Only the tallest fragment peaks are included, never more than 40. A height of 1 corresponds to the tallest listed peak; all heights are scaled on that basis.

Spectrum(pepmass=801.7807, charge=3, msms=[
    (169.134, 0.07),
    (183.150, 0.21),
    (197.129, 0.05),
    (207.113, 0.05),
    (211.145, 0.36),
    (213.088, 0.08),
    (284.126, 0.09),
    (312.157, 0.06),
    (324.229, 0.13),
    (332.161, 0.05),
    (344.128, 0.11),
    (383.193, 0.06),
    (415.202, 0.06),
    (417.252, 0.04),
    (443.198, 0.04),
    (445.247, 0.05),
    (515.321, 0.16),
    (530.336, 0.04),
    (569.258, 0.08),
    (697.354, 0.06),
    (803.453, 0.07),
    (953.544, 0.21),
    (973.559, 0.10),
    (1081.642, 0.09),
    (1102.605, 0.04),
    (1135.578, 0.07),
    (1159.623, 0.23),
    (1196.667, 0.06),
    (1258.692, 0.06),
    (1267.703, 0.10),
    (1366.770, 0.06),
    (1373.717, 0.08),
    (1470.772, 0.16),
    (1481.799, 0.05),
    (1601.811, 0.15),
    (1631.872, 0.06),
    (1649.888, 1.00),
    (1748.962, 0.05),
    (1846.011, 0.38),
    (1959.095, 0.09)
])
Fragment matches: 515.321 y5+, 953.544 y9+, 1081.642 y10+, 1196.667 y11+, 1267.703 y12+, 1366.770 y13+, 1481.799 y14+, 1649.888 y16+, 1748.962 y17+, 1846.011 y18+, 1959.095 y19+, 332.161 b3+, 445.247 b4+, 1631.872 y16-H2O+, 207.113 a2+, 417.252 a4+, 169.134 internal PV-CO, 183.150 internal PL-CO, 197.129 internal PV, 211.145 internal PL, 284.126 internal PAD, 324.229 internal PLL, 383.193 internal VPAD, 569.258 internal PADVAD
Best hit: YAPLLPVPADVADKPNLNPGLTK
Confidence: high, 99%
Elemental formula: C111H179N27O32
Theoretical neutral mass: 2402.3209 Da
Intensity explained: 72%
Bond coverage: 12 of 22
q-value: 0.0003
Observed mass: 2402.320 Da
Order taken from the database: Y1-P3, P8-A9, P15-N18, P19-K23

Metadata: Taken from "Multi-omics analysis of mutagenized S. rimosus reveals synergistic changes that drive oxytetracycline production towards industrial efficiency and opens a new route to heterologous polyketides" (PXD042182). Species of origin: Streptomyces rimosus subsp. rimosus. Sample conditions: material: cells. The protease used was trypsin. Analysis was carried out on Q Exactive HF. Fragment m/z values are singly charged equivalents where a charge could be assigned, and as recorded otherwise.